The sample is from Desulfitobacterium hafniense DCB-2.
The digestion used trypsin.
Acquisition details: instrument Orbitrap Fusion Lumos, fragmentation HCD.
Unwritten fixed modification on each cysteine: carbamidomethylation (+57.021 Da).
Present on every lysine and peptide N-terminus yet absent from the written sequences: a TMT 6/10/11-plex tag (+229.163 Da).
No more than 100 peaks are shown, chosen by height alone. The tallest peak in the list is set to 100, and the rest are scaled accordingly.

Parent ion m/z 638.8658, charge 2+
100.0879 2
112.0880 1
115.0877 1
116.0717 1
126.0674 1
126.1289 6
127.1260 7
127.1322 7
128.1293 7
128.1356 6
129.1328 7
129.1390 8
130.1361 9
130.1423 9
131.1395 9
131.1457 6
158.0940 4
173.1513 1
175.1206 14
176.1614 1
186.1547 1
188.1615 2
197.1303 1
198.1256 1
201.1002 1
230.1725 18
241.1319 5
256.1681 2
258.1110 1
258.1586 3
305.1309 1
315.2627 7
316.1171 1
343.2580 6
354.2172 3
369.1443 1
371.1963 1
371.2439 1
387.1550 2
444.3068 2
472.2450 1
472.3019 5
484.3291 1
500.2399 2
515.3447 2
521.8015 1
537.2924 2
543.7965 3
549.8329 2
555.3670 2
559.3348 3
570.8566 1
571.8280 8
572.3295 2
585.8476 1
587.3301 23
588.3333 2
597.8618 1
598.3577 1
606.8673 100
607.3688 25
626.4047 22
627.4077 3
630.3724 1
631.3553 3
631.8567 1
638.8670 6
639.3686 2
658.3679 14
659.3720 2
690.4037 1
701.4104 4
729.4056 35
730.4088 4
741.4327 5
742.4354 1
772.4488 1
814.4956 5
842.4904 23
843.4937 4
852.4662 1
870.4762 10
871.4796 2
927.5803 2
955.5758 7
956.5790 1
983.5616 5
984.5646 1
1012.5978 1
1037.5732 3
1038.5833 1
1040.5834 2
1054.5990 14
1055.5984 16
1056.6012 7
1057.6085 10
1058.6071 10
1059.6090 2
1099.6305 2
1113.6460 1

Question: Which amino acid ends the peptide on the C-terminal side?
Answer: That is arginine (R).

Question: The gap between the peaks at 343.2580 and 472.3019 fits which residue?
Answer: It works out to 129.0439, which fits glutamate (E) (residue mass 129.0426).

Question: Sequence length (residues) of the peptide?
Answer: 9 amino acid residues.

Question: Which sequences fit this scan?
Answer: IEDAALLM[Oxidation]R - 0.99

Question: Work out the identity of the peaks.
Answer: 606.8673 (prec-CH4SO++); 729.4056 (b5); 607.3688 (prec-CH4SO++ 13C); 842.4904 (b6); 587.3301 (b3); 626.4047 (y6-CH4SO); 230.1725 (whole tag); 658.3679 (b4); 175.1206 (y1); 870.4762 (y8-CH4SO); 131.1395 (tag reporter); 130.1361 (tag reporter); 130.1423 (tag reporter); 129.1390 (tag reporter); 129.1328 (tag reporter); 315.2627 (a1); 128.1293 (tag reporter); 127.1260 (tag reporter); 127.1322 (tag reporter); 955.5758 (b7); 131.1457 (tag reporter); 128.1356 (tag reporter); 343.2580 (b1); 126.1289 (tag reporter); 638.8670 (prec++); 741.4327 (y7-CH4SO); 472.3019 (b2); 814.4956 (a6); 701.4104 (a5); 730.4088 (b5 13C); 843.4937 (b6 13C); 158.0940 (y1-NH3); 559.3348 (a3); 627.4077 (y6-CH4SO 13C); 258.1586 (y2-CH4SO); 555.3670 (y5-CH4SO); 444.3068 (a2); 927.5803 (a7); 588.3333 (b3 13C); 387.1550 (internal EDAA); 256.1681 (internal AAL); 871.4796 (y8-CH4SO 13C); 659.3720 (b4 13C); 639.3686 (prec++ 13C); 371.2439 (y3-CH4SO); 305.1309 (y2-NH3); 258.1110 (internal DAA); 316.1171 (internal EDA); 630.3724 (a4); 956.5790 (b7 13C); 112.0880 (Imm-R-NH3); 690.4037 (y6); 484.3291 (y4-CH4SO); 371.1963 (internal DAAL); 742.4354 (y7-CH4SO 13C)

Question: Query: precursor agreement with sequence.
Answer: The error is +8.7 ppm relative to the theoretical m/z of 638.8603.